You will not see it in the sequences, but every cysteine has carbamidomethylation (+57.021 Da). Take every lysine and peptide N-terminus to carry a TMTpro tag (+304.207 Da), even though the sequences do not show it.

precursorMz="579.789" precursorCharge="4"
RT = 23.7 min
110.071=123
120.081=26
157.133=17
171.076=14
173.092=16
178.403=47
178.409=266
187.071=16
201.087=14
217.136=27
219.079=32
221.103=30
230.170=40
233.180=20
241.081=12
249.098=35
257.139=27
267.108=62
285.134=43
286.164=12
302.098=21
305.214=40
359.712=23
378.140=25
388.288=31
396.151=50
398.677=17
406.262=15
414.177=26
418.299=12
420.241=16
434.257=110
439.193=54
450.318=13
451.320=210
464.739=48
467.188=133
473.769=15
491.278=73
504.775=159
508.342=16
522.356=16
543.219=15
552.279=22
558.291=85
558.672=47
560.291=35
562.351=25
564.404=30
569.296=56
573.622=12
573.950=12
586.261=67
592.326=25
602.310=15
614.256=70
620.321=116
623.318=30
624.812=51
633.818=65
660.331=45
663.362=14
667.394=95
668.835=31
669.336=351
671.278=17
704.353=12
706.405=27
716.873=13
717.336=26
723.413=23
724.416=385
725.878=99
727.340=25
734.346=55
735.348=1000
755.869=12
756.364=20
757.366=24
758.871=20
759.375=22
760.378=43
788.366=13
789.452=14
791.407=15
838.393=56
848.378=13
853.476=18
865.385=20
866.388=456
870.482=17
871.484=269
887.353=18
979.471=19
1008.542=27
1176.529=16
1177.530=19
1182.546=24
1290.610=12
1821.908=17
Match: EGEDMIAEEHFGSEK (confidence 0.99)
Mods: only the fixed ones
Calculated monoisotopic mass: 2315.1237 Da
Bond coverage: 13 of 14
Protein: Spectrin beta chain, non-erythrocytic 1 (SPTBN1, Q01082)
Position in protein: 700-714
Species: Homo sapiens
Residues whose order the peaks leave open: S13-E14
Fragment assignments:
ion	m/z
y1	451.320
y3	667.394
y4	724.416
y5	871.484
y6	1008.542
y6²⁺	504.775
y7²⁺	569.296
y8²⁺	633.818
y9²⁺	669.336
y10²⁺	725.878
b1	434.257
b2	491.278
b3	620.321
b4	735.348
b5	866.388
b6	979.471
y2-H2O	562.351
y4-H2O	706.405
y5-H2O	853.476
y7-H2O²⁺	560.291
y8-H2O²⁺	624.812
y9-H2O²⁺	660.331
y10-H2O²⁺	716.873
b3-H2O	602.310
b4-H2O	717.336
b5-H2O	848.378
a1	406.262
a3	592.326
a5	838.393
int(AE-CO)	173.092
int(GE)	187.071
int(AE)	201.087
int(EH-H2O)	249.098
int(HF-CO)	257.139
int(EH)	267.108
int(HF)	285.134
int(GED)	302.098
int(EEH-H2O)	378.140
int(EEH)	396.151
int(EHF)	414.177
int(AEEH)	467.188
int(EEHF)	543.219
immonium H	110.071
immonium F	120.081
cleaved tag	305.214

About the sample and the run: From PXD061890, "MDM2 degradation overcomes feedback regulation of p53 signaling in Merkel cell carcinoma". Sample: Homo sapiens. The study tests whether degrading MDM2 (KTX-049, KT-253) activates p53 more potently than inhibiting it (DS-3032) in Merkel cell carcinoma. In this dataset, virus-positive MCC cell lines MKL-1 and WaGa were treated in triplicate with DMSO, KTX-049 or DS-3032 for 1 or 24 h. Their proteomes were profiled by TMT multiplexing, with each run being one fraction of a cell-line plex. Cells lysed in 8 M urea/EPPS, reduced (TCEP), alkylated (iodoacetamide), methanol-chloroform precipitated, trypsin digested, TMT labelled and fractionated; analysed on Orbitrap Fusion Lumos. Proteolysis: trypsin. The instrument in this experiment was Orbitrap Fusion Lumos; ions were fragmented by HCD.